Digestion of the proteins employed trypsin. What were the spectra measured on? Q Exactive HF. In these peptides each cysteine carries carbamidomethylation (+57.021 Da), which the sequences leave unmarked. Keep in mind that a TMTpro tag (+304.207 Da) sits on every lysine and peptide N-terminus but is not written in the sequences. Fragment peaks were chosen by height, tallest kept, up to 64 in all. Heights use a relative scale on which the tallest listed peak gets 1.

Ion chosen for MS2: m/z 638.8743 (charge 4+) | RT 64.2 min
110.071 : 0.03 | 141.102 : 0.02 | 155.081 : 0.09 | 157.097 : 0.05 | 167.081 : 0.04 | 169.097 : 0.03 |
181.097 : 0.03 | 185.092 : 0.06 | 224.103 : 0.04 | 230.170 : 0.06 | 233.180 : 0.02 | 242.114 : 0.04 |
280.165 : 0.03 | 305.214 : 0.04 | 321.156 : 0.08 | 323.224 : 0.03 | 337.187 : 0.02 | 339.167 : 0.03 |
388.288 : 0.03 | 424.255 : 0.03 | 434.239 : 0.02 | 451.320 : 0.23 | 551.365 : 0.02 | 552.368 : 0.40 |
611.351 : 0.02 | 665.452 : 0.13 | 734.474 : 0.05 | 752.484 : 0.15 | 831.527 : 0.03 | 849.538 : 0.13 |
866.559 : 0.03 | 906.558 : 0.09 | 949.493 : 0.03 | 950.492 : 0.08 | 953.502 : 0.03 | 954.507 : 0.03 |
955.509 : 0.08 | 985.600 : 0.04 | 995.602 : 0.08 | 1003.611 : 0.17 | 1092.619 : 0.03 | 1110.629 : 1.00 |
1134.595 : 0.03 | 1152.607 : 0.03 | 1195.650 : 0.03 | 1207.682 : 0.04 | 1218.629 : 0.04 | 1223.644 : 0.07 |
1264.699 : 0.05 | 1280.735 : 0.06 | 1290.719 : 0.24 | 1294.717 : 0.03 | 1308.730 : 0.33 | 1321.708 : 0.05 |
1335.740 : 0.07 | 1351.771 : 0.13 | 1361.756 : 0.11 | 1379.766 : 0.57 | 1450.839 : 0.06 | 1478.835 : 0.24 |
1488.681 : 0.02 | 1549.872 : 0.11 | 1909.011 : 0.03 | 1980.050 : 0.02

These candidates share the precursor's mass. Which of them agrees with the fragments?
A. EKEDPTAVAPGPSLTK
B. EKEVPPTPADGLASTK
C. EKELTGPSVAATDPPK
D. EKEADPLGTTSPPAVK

The answer is A. b and y ions that find a matching peak: 15 for A, 6 for B, 4 for C and 5 for D.

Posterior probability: 0.99
Marked peaks: y1+ 451.320; y2+ 552.368; y3+ 665.452; y4+ 752.484; y5+ 849.538; y6+ 906.558; y7+ 1003.611; b2+ 866.559; b3+ 995.602; b4+ 1110.629; b5+ 1207.682; b6+ 1308.730; b7+ 1379.766; b8+ 1478.835; b9+ 1549.872; y4-H2O+ 734.474; y5-H2O+ 831.527; y7-H2O+ 985.600; b4-H2O+ 1092.619; b6-H2O+ 1290.719; b7-H2O+ 1361.756; a6+ 1280.735; a7+ 1351.771; a8+ 1450.839; internal AP-CO 141.102; internal PG 155.081; internal PS-CO 157.097; internal PS-H2O 167.081; internal AP 169.097; internal PS 185.092; internal GPS-H2O 224.103; internal GPS 242.114; internal PGPS 339.167; tag ion 305.214